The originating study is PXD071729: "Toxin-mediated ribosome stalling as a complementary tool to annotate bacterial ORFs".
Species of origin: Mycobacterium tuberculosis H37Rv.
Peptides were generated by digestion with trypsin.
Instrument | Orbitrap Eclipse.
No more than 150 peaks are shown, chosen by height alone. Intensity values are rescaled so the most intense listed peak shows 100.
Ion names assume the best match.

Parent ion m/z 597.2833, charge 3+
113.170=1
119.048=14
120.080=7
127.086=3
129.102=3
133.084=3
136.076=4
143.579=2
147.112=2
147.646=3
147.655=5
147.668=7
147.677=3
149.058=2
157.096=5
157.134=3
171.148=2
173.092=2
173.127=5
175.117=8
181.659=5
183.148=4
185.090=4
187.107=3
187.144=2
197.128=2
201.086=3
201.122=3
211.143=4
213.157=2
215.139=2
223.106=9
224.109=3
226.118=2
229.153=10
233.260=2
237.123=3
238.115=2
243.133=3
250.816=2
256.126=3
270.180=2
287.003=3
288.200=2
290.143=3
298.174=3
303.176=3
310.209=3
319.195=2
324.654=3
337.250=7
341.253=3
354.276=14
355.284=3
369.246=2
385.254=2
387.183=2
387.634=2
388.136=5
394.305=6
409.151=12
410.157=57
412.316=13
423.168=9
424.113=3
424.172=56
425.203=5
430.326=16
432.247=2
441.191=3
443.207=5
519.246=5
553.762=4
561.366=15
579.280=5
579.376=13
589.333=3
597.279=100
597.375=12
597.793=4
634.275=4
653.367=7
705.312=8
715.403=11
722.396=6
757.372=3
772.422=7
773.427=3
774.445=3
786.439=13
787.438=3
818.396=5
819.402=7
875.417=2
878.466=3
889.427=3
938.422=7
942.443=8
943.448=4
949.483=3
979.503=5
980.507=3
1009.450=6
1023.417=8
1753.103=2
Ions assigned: 175.12 y1 +R; 290.14 y2 +D; 519.25 y5 +ASA; 634.28 y6 +D; 705.31 y7 +A; 818.40 y8 +L; 889.43 y9 +A; 597.28 precursor^3+
Proposed sequence: LQAMAEEQALADASADR 90%
Modified residues: none; Molecular formula: C72H120N22O29S; Monoisotopic mass: 1788.8312 Da; Precursor mass error: -1.8 ppm; Protein match: Peptide chain release factor 1 (prfA, P9WHG3); Protein positions: 279-295; Observed mass: 1788.828 Da; Order not fixed by the main ion series: L1-Q8, A13-A15